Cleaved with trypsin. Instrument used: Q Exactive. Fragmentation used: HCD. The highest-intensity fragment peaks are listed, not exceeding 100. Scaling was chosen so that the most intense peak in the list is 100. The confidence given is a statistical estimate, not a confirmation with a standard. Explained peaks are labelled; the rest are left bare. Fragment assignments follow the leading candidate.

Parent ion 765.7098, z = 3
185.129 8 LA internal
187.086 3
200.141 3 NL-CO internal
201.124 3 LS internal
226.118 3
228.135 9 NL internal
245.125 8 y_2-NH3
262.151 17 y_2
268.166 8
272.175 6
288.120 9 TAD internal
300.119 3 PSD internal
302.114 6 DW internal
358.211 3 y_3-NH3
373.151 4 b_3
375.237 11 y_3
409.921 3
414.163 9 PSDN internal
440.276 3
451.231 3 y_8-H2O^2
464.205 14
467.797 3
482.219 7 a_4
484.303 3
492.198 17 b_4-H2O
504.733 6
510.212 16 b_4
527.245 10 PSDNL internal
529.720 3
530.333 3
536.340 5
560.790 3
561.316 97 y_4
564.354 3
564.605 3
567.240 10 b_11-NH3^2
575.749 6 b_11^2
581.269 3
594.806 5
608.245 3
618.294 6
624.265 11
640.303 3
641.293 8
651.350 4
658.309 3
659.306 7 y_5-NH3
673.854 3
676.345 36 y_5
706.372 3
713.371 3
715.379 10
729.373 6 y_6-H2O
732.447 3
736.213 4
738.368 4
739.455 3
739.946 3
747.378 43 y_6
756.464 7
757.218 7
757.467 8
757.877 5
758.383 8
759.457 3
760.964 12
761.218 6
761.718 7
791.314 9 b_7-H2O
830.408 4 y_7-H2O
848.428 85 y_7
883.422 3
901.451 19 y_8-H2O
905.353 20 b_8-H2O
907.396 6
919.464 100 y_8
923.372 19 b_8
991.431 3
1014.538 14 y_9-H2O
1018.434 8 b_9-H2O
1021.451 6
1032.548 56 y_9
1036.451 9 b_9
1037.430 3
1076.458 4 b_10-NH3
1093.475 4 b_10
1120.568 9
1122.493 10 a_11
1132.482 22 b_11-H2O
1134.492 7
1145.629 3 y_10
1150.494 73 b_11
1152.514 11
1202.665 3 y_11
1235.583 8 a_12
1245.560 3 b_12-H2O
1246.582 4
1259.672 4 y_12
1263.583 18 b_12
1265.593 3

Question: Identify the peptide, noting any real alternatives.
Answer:
1. EWGHPSDNLGGILATADWLSR: confident

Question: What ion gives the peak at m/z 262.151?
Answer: m/z 262.151 is y_2: the last 2 residues (SR), charge 1+.